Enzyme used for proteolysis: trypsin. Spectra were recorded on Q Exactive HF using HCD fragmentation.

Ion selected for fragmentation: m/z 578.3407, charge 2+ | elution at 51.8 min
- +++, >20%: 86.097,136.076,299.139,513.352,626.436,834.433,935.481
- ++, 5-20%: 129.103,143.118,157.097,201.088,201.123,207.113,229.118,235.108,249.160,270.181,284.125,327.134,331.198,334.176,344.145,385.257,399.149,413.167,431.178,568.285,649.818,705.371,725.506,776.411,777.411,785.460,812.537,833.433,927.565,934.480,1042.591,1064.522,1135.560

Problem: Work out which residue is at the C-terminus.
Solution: Lysine, i.e. K.

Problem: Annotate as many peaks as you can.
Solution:
* 513.35 = y4
* 626.44 = y5 +L
* 725.51 = y6 +V
* 812.54 = y7 +S
* 927.57 = y8 +D
* 1042.59 = y9 +D
* 229.12 = b2 +LD
* 344.15 = b3 +D
* 431.18 = b4 +S
* 129.10 = y1-18
* 413.17 = b4-18
* 201.12 = a2
* 86.10 = imm L/I

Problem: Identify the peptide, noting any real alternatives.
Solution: LDDSVLPLRK (prob. 99%)
Likely interfering peptide: VGLYYAETGASMRPSK/3 at m/z 577.29, with b2 157.10, b3 270.18, y3 331.20, y6 705.37, y7 776.41, y8 833.43, y9 934.48